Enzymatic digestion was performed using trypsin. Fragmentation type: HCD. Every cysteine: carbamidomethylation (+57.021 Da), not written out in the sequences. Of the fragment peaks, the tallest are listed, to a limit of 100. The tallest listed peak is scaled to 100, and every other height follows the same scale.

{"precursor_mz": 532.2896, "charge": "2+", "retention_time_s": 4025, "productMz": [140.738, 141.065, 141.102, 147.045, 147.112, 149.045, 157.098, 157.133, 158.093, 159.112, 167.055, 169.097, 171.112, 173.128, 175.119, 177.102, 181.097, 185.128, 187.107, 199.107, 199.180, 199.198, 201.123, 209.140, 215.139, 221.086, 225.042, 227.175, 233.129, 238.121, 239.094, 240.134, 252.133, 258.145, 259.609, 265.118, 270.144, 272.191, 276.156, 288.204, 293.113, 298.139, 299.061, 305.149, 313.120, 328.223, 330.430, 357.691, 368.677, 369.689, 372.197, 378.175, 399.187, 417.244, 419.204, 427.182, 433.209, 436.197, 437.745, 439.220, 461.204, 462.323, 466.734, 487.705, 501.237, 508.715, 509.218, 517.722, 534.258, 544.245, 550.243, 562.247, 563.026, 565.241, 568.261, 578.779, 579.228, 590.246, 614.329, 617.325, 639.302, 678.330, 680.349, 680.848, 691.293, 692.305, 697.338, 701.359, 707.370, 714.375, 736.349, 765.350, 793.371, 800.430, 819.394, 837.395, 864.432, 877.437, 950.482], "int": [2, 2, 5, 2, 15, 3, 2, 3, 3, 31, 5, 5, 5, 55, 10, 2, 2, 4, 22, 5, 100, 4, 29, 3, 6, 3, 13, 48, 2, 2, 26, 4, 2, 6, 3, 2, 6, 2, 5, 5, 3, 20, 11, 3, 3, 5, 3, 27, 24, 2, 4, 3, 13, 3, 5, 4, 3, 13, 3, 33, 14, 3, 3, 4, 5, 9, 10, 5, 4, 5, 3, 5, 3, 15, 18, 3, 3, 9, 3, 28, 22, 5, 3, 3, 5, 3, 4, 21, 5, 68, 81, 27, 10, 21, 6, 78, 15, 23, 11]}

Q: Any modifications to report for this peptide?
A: The answer is no.

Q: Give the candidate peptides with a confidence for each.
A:
#1 IITPAEYEK	almost certain

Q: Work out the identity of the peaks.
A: 147.112: y1, 199.180: a2, 227.175: b2, 252.133: internal TPA-H2O, 258.145: y2-H2O, 270.144: internal TPA, 276.156: y2, 298.139: internal PAE, 328.223: b3, 368.677: y6²⁺, 399.187: internal TPAE, 419.204: y7²⁺, 439.220: y3, 461.204: internal PAEY, 466.734: y8-H2O²⁺, 550.243: y4-H2O, 568.261: y4, 590.246: internal PAEYE, 639.302: y5, 736.349: y6, 819.394: y7-H2O, 837.395: y7, 950.482: y8

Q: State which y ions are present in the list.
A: y1, y2, y3, y4, y5, y6, y7 and y8.

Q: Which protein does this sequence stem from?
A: Uncharacterized protein (B9G79_02030, A0A1Z3N4M4, Bdellovibrio bacteriovorus), residues 262 to 270.

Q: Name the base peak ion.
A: It is a2 at m/z 199.180: the first 2 residues (II), charge 1+, minus CO.